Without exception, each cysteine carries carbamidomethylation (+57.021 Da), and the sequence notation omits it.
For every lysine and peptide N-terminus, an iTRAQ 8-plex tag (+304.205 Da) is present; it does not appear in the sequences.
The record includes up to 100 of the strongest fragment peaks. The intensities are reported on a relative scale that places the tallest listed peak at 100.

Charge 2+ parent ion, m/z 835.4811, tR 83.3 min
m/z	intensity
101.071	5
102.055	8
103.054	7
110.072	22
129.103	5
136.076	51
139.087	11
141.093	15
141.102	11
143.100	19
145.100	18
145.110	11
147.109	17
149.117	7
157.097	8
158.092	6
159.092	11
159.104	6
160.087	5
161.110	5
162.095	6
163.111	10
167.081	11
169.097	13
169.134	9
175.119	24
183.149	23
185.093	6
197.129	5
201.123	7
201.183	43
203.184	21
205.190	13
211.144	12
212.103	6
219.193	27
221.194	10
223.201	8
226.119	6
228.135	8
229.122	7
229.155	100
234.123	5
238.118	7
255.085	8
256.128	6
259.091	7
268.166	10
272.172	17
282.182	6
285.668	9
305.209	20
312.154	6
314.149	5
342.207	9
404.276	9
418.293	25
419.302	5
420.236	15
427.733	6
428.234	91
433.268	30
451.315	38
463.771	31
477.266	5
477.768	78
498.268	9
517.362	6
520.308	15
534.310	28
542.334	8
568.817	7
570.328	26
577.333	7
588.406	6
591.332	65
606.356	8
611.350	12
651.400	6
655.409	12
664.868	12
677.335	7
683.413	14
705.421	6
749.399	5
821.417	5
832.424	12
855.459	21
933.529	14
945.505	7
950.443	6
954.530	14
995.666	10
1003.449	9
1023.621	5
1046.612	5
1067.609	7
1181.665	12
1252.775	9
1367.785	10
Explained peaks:
ion	m/z
y2	229.155
b1	433.268
b2	570.328
b3	683.413
b5	855.459
b6	954.530
b6++	477.768
b7	1067.609
b7++	534.310
b8	1181.665
b8++	591.332
b9++	664.868
y2-H2O	211.144
a2	542.334
a3	655.409
immonium Q	101.071
immonium H	110.072
Best candidate: QHLGDVLNFLPL
Confidence in the match: near certain, 99%
PTMs: only the fixed ones; Molecular formula: C71[13C]7H124N19[15N]O20; Backbone bonds with an ion: 9 of 11; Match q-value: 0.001; Residues whose order the peaks leave open: G4-D5, P11-L12

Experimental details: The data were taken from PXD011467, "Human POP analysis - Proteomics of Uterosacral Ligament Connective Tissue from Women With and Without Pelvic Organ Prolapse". Species: Homo sapiens. The sample: material: uterosacral ligament connective tissue. For digestion, trypsin was used. MS/MS acquired on Q Exactive.